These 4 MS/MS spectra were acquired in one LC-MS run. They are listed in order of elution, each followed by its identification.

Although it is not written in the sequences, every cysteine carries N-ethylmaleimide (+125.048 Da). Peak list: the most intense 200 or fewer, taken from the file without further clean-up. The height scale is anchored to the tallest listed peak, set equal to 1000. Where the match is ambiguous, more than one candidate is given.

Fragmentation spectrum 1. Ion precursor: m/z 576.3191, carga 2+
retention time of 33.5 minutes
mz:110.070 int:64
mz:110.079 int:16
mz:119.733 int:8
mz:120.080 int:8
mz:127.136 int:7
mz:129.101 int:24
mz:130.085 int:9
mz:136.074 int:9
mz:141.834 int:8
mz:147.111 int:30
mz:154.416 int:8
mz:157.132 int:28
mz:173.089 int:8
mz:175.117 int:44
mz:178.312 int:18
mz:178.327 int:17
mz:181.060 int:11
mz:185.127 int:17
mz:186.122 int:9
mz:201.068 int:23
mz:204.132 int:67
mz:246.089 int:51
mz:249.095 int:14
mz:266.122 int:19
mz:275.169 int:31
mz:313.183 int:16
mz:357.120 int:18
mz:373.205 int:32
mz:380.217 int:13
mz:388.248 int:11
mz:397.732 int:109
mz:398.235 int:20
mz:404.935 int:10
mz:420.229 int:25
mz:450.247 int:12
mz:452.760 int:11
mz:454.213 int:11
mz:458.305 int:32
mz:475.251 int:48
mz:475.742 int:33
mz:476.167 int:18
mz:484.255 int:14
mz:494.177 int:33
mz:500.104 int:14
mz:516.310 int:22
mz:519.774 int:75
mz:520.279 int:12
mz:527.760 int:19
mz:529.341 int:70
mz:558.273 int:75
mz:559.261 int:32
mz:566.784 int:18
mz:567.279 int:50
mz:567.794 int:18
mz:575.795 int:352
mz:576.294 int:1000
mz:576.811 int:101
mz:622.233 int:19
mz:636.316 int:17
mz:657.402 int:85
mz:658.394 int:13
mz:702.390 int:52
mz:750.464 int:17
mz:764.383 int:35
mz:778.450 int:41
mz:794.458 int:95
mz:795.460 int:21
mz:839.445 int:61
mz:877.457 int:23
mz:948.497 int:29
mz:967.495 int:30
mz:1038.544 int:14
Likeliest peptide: IAQHWQLAGK
ID confidence: almost certain, 99%
PTMs: none
Mass error: -0.9 ppm
Peak assignments: 110.070 -> Imm-H | 129.101 -> y1-H2O | 130.085 -> y1-NH3 | 147.111 -> y1 | 157.132 -> a2 | 185.127 -> b2 | 186.122 -> y2-H2O | 204.132 -> y2 | 275.169 -> y3 | 313.183 -> b3 | 388.248 -> y4 | 420.229 -> y7²⁺ | 450.247 -> b4 | 475.742 -> y8-NH3²⁺ | 484.255 -> y8²⁺ | 516.310 -> y5 | 519.774 -> y9²⁺ | 520.279 -> y9²⁺+i | 567.794 -> precursor-NH3²⁺ | 636.316 -> b5 | 702.390 -> y6 | 764.383 -> b6 | 839.445 -> y7 | 877.457 -> b7 | 948.497 -> b8 | 967.495 -> y8 | 1038.544 -> y9

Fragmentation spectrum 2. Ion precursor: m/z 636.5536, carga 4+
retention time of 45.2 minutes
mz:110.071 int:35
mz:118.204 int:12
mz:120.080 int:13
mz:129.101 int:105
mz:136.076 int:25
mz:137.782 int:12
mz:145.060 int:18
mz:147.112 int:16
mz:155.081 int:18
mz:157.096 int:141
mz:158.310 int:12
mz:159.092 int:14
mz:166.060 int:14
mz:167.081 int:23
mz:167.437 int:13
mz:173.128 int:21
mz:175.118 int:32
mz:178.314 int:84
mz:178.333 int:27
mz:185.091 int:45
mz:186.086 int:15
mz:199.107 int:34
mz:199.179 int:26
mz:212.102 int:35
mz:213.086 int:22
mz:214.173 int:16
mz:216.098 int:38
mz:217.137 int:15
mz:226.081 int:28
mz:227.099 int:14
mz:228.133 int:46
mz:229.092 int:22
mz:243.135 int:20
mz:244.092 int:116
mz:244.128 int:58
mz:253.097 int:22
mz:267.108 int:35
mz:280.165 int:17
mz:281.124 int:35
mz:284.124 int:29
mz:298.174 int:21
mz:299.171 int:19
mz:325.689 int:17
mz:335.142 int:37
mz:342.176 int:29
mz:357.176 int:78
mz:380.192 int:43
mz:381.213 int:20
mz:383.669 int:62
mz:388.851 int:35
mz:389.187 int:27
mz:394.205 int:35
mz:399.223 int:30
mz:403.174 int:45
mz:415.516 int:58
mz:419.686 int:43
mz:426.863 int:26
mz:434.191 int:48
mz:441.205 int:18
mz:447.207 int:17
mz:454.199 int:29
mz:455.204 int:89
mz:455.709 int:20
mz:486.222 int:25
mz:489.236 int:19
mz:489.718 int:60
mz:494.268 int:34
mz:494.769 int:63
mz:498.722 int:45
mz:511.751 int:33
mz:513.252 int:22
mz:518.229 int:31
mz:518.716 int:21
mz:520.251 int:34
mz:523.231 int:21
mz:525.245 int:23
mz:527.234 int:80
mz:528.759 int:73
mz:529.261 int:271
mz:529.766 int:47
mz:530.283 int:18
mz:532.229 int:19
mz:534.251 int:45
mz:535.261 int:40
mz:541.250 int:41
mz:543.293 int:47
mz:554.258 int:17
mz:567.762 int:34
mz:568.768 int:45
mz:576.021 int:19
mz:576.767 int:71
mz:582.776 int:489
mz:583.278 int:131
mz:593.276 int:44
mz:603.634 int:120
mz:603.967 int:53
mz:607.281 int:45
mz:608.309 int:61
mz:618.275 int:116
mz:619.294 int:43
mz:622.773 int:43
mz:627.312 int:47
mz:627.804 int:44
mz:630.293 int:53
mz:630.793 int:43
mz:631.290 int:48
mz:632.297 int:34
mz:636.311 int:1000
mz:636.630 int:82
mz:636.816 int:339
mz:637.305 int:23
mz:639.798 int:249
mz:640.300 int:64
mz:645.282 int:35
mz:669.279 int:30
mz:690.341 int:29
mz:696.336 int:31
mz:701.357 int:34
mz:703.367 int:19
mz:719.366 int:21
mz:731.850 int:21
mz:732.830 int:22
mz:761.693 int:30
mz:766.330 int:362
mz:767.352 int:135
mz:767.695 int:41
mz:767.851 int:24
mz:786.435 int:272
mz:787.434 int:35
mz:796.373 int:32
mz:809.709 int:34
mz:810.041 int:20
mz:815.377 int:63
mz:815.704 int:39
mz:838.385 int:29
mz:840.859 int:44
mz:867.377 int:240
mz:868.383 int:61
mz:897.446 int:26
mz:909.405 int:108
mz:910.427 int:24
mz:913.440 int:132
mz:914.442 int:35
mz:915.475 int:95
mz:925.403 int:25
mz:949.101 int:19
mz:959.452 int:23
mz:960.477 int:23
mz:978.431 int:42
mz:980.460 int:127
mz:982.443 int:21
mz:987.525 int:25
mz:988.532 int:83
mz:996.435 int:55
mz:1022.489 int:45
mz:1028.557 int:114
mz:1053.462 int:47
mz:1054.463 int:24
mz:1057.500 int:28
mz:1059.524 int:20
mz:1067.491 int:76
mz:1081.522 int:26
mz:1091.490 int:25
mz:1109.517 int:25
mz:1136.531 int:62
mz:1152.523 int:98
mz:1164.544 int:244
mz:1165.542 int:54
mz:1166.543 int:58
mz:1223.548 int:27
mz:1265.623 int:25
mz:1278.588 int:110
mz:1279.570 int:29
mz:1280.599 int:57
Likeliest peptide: VGSPERPDENAINPSITPHECR
ID confidence: almost certain, 99%
PTMs: only the fixed ones
Mass error: -0.7 ppm
Peak assignments: 110.071 -> Imm-H | 129.101 -> a2 | 145.060 -> GS internal | 157.096 -> b2 | 167.081 -> SP-H2O internal | 175.118 -> y1 | 185.091 -> SP internal | 186.086 -> NA internal | 199.107 -> TP internal | 212.102 -> NP internal | 213.086 -> PD internal | 216.098 -> EN-CO internal | 226.081 -> EN-H2O internal | 228.133 -> IN internal | 244.092 -> EN internal | 244.128 -> b3 | 267.108 -> HE internal | 280.165 -> PSI-H2O internal | 298.174 -> PSI internal | 299.171 -> NAI internal | 335.142 -> y4²⁺ | 383.669 -> y5²⁺ | 388.851 -> y9³⁺ | 389.187 -> y9³⁺+i | 399.223 -> PSIT internal | 403.174 -> y2 | 426.863 -> y10³⁺ | 434.191 -> y6²⁺ | 525.245 -> y8-H2O²⁺ | 534.251 -> y8²⁺ | 541.250 -> b10²⁺ | 567.762 -> b11-H2O²⁺ | 576.767 -> b11²⁺ | 582.776 -> y9²⁺ | 583.278 -> y9²⁺+i | 608.309 -> b6-H2O | 639.798 -> y10²⁺ | 640.300 -> y10²⁺+i | 669.279 -> y4 | 696.336 -> y11²⁺ | 731.850 -> y12²⁺ | 766.330 -> y5 | 767.352 -> y19³⁺ | 796.373 -> y20³⁺ | 815.377 -> y21³⁺ | 815.704 -> y21³⁺+i | 867.377 -> y6 | 868.383 -> y6+i | 980.460 -> y7 | 1067.491 -> y8 | 1152.523 -> b11 | 1164.544 -> y9 | 1165.542 -> y9+i | 1166.543 -> y9+2i | 1265.623 -> b12 | 1278.588 -> y10

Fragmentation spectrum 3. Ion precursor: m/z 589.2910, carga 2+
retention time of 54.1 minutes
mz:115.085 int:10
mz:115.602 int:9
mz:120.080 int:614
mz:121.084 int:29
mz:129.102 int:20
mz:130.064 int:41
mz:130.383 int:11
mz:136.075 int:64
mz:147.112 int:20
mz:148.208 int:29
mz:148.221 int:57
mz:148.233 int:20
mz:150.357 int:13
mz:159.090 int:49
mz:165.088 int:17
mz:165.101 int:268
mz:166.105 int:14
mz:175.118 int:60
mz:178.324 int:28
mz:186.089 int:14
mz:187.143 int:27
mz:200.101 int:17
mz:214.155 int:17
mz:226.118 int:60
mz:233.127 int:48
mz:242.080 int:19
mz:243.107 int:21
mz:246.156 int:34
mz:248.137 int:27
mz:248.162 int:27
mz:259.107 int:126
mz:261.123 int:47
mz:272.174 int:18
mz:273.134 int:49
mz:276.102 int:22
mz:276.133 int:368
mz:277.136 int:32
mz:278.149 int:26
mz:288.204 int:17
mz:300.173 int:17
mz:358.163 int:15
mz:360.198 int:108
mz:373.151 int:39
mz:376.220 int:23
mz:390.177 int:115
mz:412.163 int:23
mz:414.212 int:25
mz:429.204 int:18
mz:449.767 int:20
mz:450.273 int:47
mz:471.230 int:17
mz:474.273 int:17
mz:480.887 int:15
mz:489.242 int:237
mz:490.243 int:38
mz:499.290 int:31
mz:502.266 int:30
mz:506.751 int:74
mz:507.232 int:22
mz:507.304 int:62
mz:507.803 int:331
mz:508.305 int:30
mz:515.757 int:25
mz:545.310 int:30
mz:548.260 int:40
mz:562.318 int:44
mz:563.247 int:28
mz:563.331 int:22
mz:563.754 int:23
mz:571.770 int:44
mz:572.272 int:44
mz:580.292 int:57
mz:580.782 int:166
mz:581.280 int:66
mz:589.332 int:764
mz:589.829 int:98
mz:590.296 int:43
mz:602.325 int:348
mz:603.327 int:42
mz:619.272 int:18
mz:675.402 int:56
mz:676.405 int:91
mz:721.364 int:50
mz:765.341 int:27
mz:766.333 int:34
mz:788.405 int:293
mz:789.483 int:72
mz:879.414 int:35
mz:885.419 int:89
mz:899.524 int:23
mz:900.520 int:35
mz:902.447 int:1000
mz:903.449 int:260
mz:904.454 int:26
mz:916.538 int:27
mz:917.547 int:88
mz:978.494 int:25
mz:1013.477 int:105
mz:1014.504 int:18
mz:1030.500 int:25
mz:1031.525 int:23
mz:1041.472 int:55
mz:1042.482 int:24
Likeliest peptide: FQNWLENAR
ID confidence: almost certain, 99%
PTMs: none
Mass error: -0.1 ppm
Peak assignments: 120.080 -> Imm-F | 121.084 -> Imm-F+i | 159.090 -> Imm-W | 175.118 -> y1 | 186.089 -> NA internal | 243.107 -> QN internal | 246.156 -> y2 | 248.137 -> a2 | 259.107 -> b2-NH3 | 276.133 -> b2 | 277.136 -> b2+i | 360.198 -> y3 | 373.151 -> b3-NH3 | 390.177 -> b3 | 414.212 -> NWL internal | 471.230 -> y4-H2O | 489.242 -> y4 | 490.243 -> y4+i | 506.751 -> y8-H2O²⁺ | 515.757 -> y8²⁺ | 580.782 -> precursor-NH3²⁺ | 581.280 -> precursor-NH3²⁺+i | 602.325 -> y5 | 603.327 -> y5+i | 788.405 -> y6 | 885.419 -> y7-NH3 | 902.447 -> y7 | 903.449 -> y7+i | 904.454 -> y7+2i | 1013.477 -> y8-NH3 | 1030.500 -> y8

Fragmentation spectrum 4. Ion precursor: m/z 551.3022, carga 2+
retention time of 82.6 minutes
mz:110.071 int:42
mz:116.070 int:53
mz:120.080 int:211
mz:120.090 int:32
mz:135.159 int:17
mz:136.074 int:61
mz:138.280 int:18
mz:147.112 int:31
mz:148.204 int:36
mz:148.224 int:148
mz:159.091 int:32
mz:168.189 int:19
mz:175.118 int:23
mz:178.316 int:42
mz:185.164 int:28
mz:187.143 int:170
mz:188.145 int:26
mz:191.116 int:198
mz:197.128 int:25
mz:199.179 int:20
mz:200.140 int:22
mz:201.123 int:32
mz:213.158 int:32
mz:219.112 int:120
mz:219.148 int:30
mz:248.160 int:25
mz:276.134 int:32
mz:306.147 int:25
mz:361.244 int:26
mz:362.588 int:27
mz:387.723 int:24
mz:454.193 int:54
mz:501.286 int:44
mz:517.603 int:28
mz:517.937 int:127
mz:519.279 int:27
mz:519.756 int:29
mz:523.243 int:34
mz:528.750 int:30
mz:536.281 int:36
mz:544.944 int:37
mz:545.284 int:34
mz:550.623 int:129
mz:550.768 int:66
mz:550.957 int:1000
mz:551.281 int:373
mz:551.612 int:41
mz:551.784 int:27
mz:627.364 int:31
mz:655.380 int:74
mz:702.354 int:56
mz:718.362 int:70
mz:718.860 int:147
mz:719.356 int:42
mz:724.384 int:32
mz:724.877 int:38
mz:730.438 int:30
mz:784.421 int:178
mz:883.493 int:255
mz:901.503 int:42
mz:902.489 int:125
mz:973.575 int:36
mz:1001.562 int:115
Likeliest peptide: AFVEFFLTK
ID confidence: almost certain, 99%
PTMs: none
Mass error: -0.7 ppm
Peak assignments: 120.080 -> Imm-F | 147.112 -> y1 | 191.116 -> a2 | 219.112 -> b2 | 248.160 -> y2 | 361.244 -> y3 | 655.380 -> y5 | 784.421 -> y6 | 883.493 -> y7

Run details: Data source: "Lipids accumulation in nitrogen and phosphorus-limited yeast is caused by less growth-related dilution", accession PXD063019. Species in the dataset: Yarrowia lipolytica and Rhodotorula toruloides. Experimental condition: strain: IFO0880; material: cells; method: label-free data-dependent acquisition, Orbitrap Fusion Lumos. The enzyme used for digestion was trypsin. Fragmentation | HCD.